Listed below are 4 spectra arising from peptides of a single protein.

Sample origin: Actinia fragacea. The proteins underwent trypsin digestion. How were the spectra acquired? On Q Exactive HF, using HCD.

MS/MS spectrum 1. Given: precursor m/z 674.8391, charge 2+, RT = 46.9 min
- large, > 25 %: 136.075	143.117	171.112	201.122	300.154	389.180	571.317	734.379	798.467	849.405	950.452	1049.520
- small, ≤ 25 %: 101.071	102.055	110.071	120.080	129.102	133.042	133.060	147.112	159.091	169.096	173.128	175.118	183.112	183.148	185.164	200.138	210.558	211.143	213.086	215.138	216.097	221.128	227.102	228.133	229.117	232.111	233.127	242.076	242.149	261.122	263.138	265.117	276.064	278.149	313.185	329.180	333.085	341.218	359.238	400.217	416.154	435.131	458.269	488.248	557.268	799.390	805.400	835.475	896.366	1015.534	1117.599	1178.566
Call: GLEVTDYPDIAR
How sure: confident, 99%
Alternatives: none
Peak labels: imm(E) = 102.055, imm(Y) = 136.075, a2 = 143.117, b2 = 171.112, internal VT-CO = 173.128, y1 = 175.118, internal VT-H2O = 183.112, internal VT = 201.122, internal PD = 213.086, internal EV = 229.117, internal YP-CO = 233.127, internal YP = 261.122, b3 = 300.154, y3 = 359.238, y5 = 571.317, y6 = 734.379, y7 = 849.405, y8 = 950.452, y9 = 1049.520, y10 = 1178.566

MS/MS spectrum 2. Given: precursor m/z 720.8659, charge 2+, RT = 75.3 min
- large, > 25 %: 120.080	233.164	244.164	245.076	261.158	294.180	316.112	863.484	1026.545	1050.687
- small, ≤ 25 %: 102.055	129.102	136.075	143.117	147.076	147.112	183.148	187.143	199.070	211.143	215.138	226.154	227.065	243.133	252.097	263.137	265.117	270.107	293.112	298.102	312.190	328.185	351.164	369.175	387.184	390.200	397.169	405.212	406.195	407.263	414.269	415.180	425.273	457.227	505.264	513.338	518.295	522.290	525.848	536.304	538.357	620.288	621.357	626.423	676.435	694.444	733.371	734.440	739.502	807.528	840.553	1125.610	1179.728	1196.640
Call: EDAVYEIVDIFK
How sure: confident, 99%
Alternatives: none
Peak labels: a1 = 102.055, imm(F) = 120.080, y1-H2O = 129.102, imm(Y) = 136.075, y1 = 147.112, internal EI-CO = 215.138, b2-H2O = 227.065, internal IF-CO = 233.164, internal EI = 243.133, b2 = 245.076, internal IF = 261.158, internal VY = 263.137, internal YE-CO = 265.117, internal YE = 293.112, y2 = 294.180, b3-H2O = 298.102, b3 = 316.112, internal IVD = 328.185, a4 = 387.184, b4-H2O = 397.169, internal YEI = 406.195, y3 = 407.263, b4 = 415.180, internal EIVD = 457.227, y4-NH3 = 505.264, y4 = 522.290, y5 = 621.357, y6 = 734.440, y7 = 863.484, y8 = 1026.545, y9 = 1125.610, y10 = 1196.640

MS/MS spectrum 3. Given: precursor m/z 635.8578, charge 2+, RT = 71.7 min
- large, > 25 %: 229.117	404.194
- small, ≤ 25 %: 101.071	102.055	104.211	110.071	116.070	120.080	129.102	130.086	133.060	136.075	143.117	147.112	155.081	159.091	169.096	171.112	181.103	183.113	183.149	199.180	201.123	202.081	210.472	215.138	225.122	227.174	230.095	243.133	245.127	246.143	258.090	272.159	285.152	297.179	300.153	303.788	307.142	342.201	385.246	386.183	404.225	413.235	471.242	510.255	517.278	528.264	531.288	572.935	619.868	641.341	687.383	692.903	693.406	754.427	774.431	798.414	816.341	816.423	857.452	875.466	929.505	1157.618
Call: IDLLEGLIPC[Carbamidomethyl]K
How sure: confident, 99%
Alternatives: none
Peak labels: imm(E) = 102.055, y1-H2O = 129.102, y1-NH3 = 130.086, internal GL-CO = 143.117, y1 = 147.112, internal GL = 171.112, internal LL-CO = 199.180, a2 = 201.123, internal LE-CO = 215.138, internal LE-H2O = 225.122, internal LL = 227.174, b2 = 229.117, internal PC[Carbamidomethyl]-CO = 230.095, internal LE = 243.133, internal PC[Carbamidomethyl] = 258.090, internal LEG = 300.153, y2 = 307.142, b3 = 342.201, y3-H2O = 386.183, y3 = 404.194, internal LLEG = 413.235, internal DLLE = 471.242, y4 = 517.278, b6 = 641.341, y6 = 687.383, b7 = 754.427, y7-H2O = 798.414, y7 = 816.423, y8 = 929.505, y10 = 1157.618

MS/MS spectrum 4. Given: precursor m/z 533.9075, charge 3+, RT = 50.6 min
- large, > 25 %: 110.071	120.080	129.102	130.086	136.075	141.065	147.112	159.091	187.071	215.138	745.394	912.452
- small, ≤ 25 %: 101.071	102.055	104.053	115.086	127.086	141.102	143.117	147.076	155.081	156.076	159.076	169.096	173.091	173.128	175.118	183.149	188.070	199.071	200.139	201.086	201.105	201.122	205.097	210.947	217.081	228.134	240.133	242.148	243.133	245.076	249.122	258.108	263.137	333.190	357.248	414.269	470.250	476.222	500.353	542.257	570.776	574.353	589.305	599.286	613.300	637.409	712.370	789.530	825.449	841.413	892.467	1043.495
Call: ADDTGPMAELEHWK
How sure: confident, 99%
Alternatives: none
Peak labels: imm(E) = 102.055, imm(M) = 104.053, imm(H) = 110.071, y1-H2O = 129.102, y1-NH3 = 130.086, y1 = 147.112, a2 = 159.076, imm(W) = 159.091, b2 = 187.071, y2 = 333.190, y3 = 470.250, internal PMAEL = 542.257, y9 2+ = 570.776, y4 = 599.286, y5 = 712.370, y6 = 841.413, y7 = 912.452, y8 = 1043.495

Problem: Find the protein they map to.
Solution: LOW QUALITY PROTEIN: dynein heavy chain 8, axonemal-like (LOC116303772, A0A6P8ISM8, Actinia tenebrosa).